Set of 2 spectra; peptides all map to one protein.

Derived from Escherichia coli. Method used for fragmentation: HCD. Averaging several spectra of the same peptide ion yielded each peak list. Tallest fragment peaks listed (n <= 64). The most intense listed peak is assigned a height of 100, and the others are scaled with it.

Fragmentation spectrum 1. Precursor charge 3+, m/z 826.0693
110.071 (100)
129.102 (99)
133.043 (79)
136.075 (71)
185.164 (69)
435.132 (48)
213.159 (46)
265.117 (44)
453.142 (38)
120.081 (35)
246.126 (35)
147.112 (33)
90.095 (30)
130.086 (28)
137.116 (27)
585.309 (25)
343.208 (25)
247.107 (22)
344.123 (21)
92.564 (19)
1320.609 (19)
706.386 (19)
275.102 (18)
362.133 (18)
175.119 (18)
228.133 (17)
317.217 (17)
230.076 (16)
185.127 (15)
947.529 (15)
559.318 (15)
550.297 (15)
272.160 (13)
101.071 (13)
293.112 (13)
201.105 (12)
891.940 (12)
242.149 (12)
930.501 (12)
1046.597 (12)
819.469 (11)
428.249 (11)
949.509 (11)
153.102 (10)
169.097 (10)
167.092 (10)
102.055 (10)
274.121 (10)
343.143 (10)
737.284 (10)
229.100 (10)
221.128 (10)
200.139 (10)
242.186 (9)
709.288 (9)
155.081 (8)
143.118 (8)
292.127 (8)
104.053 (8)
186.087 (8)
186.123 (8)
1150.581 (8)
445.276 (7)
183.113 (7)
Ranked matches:
#1 EYC[Carbamidomethyl]IKPMNCPGHVQIFNQGLK | near certain
Fragment ions: imm(H) at 110.071, y1-H2O at 129.102, imm(C(cam)) at 133.043, imm(Y) at 136.075, b3-H2O at 435.132, a2 at 265.117, b3 at 453.142, imm(F) at 120.081, internal C[Carbamidomethyl]I-CO at 246.126, y1 at 147.112, y1-NH3 at 130.086, y6 at 706.386, b2-H2O at 275.102, internal VQ at 228.133, y3 at 317.217, y8 at 947.529, y5 at 559.318, imm(Q) at 101.071, b2 at 293.112, internal PM-CO at 201.105, y16++ at 891.940, internal QI at 242.149, y8-NH3 at 930.501, y9 at 1046.597, y7 at 819.469, y4-NH3 at 428.249, a1 at 102.055, internal C[Carbamidomethyl]I at 274.121, internal PMN at 343.143, internal PM at 229.100, internal VQ-CO at 200.139, y2-H2O at 242.186, internal PG at 155.081, imm(M) at 104.053, internal QG at 186.087, y4 at 445.276

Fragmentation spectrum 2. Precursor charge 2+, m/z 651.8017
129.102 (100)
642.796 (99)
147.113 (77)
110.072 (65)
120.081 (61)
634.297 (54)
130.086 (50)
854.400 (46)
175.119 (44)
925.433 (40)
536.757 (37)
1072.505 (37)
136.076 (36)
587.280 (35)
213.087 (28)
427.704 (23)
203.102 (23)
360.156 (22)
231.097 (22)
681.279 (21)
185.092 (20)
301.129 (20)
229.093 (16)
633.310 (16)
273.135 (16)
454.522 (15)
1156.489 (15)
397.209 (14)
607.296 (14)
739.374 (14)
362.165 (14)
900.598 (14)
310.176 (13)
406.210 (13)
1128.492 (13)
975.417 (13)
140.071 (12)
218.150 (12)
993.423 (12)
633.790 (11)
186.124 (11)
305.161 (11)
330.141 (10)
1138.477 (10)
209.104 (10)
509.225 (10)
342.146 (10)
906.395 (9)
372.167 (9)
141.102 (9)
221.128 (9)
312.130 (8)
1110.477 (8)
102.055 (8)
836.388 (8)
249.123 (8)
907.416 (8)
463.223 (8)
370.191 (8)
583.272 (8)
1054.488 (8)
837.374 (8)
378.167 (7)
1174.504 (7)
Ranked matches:
#1 ETFAN[Deamidated]RGESYK | near certain
Fragment ions: y1-H2O at 129.102, precursor-H2O++ at 642.796, y1 at 147.113, imm(F) at 120.081, y1-NH3 at 130.086, y7 at 854.400, y8 at 925.433, y9++ at 536.757, y9 at 1072.505, imm(Y) at 136.076, y10++ at 587.280, b2-H2O at 213.087, y7++ at 427.704, a2 at 203.102, b3-H2O at 360.156, b2 at 231.097, b10 at 1156.489, y3 at 397.209, y6 at 739.374, y2 at 310.176, a10 at 1128.492, b9-H2O at 975.417, b9 at 993.423, b10-H2O at 1138.477, y4-NH3 at 509.225, b8 at 906.395, internal TF-CO at 221.128, a1 at 102.055, y7-H2O at 836.388, internal TF at 249.123, y8++ at 463.223, y6++ at 370.191, y5 at 583.272, y9-H2O at 1054.488, y7-NH3 at 837.374, b3 at 378.167

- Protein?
  Threonine--tRNA ligase (thrS, P0A8M3).

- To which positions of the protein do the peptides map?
  ETFANRGESYK (146-156), EYCIKPMNCPGHVQIFNQGLK (326-346).

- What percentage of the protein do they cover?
  5% coverage, from 32 of 642 residues.